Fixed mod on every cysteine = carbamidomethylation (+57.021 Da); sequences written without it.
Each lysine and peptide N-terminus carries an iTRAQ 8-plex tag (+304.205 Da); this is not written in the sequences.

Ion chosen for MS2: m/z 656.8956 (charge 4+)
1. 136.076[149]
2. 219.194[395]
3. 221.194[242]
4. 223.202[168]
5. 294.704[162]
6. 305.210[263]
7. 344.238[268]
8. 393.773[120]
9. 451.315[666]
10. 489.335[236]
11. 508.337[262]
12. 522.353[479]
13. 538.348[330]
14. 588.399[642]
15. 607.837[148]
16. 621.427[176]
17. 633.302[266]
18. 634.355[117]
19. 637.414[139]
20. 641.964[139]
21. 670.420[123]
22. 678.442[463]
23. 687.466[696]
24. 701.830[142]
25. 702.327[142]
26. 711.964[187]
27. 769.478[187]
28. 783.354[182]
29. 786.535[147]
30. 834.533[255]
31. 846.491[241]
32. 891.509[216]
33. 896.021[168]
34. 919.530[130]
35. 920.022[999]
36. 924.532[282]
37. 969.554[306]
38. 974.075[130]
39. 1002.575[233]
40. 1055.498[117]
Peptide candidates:
1) AIVVVGDEN[Deamidated]GKVGVGVAK [confident]
Monoisotopic mass: 2623.5677 Da | Error: -5.5 ppm | Bond coverage: 14 of 17 | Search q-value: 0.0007 | Organism: Phaeodactylum tricornutum | Measured neutral mass: 2623.553 Da
Identified fragments: whole tag (305.21); y1 (451.32); b2 (489.34); y2 (522.35); b3 (588.40); y3 (621.43); y4 (678.44); b4 (687.47); y9^2 (711.96); y10^2 (769.48); b5 (786.54); y6 (834.53); b11^2 (846.49); y12^2 (891.51); b12^2 (896.02); y13^2 (920.02); b13^2 (924.53); y14^2 (969.55); b14^2 (974.08); b15^2 (1002.58)

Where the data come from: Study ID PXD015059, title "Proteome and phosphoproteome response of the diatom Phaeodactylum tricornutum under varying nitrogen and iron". The sample material stems from Phaeodactylum tricornutum. The sample: material: cells. The proteins were cleaved with trypsin. What were the spectra measured on? LTQ Orbitrap Velos.